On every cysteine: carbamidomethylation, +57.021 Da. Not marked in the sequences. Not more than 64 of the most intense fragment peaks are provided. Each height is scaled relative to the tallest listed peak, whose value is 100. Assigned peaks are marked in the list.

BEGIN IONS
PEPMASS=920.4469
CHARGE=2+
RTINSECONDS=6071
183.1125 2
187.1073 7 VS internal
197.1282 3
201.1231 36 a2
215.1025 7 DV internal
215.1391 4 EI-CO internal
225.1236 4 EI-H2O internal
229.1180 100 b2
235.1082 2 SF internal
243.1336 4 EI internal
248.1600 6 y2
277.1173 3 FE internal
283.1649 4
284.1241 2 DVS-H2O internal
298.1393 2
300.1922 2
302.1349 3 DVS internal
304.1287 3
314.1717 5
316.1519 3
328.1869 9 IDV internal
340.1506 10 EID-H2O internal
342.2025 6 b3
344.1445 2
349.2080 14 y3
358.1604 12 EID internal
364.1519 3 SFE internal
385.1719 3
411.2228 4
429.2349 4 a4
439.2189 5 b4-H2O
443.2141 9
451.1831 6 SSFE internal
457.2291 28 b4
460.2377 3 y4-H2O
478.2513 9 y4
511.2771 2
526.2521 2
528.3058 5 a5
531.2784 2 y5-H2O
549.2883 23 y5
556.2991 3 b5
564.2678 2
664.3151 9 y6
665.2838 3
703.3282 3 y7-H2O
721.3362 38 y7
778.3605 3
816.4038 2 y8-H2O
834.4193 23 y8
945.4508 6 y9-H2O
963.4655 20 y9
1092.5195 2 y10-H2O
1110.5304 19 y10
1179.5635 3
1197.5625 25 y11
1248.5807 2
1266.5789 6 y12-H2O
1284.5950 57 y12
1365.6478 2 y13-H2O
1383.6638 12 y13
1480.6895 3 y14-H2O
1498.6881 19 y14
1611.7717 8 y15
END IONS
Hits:
#1 VEIDVSSFEIGDAETTK (very strong, 99%)
Modified residues: none
Precursor error: +0.4 ppm
Bond coverage: 14 of 16
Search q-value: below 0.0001
Neutral mass: 1838.879 Da

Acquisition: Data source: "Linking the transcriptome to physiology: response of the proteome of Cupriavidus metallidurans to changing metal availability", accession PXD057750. Taxonomy: Cupriavidus metallidurans CH34. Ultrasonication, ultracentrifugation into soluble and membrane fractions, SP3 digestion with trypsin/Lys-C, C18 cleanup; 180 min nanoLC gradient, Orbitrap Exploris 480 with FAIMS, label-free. Sample details: medium: Tris-buffered mineral salt medium with sodium gluconate. Proteolysis was carried out with trypsin. Data were collected with HCD fragmentation on Orbitrap Exploris 480.